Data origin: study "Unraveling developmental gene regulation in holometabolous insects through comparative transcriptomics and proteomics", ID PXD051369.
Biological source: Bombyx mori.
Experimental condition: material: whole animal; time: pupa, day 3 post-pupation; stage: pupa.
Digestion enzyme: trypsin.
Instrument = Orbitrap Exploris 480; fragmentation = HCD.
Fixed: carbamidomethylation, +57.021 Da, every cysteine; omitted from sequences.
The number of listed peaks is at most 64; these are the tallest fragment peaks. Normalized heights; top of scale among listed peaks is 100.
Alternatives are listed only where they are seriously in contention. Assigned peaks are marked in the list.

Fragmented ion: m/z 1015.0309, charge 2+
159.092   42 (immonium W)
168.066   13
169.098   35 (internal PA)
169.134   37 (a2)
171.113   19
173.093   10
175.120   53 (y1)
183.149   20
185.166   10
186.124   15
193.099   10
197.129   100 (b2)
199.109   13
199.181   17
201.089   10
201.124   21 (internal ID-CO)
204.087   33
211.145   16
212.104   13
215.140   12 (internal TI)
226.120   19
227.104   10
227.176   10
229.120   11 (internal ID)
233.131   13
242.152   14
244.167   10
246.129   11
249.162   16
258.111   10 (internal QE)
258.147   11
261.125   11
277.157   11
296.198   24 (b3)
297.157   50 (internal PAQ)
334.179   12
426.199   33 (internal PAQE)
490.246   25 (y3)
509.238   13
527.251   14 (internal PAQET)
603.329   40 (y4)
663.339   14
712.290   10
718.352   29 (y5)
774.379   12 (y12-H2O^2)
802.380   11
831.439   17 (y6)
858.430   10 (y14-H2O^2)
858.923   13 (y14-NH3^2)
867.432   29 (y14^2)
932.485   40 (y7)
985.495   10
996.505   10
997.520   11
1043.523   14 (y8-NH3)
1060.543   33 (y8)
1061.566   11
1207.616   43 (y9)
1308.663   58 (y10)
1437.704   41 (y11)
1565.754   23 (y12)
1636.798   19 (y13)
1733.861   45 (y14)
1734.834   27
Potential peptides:
1. (+26.02)-LGVPAQETFQTIDLWER (confidence 0.80)
Measured neutral mass: 2028.047 Da